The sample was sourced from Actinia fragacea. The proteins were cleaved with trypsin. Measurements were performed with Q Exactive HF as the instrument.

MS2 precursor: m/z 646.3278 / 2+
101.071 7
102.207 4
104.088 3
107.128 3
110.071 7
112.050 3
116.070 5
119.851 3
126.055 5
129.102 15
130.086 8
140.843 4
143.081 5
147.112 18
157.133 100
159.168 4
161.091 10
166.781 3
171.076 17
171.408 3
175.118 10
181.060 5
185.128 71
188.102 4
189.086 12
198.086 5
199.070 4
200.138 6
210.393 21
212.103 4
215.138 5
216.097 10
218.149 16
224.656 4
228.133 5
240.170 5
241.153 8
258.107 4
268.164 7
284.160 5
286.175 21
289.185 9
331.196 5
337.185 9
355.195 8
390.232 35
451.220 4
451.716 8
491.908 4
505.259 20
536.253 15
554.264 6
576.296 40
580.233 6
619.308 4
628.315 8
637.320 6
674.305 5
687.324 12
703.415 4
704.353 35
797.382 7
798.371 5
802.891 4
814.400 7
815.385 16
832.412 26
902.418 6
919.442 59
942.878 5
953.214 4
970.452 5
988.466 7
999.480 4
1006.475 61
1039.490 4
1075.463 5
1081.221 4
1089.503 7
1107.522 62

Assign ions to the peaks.
  101.071 immonium Q
  129.102 y1-H2O
  130.086 y1-NH3
  143.081 internal AA
  147.112 y1
  157.133 a2
  161.091 internal TS-CO
  171.076 internal TS-H2O
  185.128 b2
  188.102 internal SQ-CO
  189.086 internal TS
  198.086 internal SQ-H2O
  200.138 y2-H2O
  215.138 internal LT
  216.097 internal SQ
  218.149 y2
  268.164 b3-H2O
  286.175 b3
  289.185 y3
  355.195 b4-H2O
  390.232 y4
  451.220 y9-H2O^2+
  451.716 y9-NH3^2+
  505.259 y5
  554.264 y11^2+
  576.296 y6
  637.320 precursor-H2O^2+
  687.324 y7-NH3
  704.353 y7
  814.400 y8-H2O
  815.385 y8-NH3
  832.412 y8
  902.418 b9
  919.442 y9
  988.466 y10-H2O
  1006.475 y10
  1089.503 y11-H2O
  1107.522 y11

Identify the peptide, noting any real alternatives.
1) ALTSSQQADTAAK | 0.99

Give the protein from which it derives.
Alpha-actinin-1-like (LOC116297027, A0A6P8HXB0, Actinia tenebrosa), residues 243 to 255.

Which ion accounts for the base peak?
That peak, m/z 157.133, is a2: the first 2 residues (AL), charge 1+, minus CO.

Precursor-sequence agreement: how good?
The deviation from the calculated m/z of 646.3281 is -0.4 ppm.

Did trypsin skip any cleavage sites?
None were missed.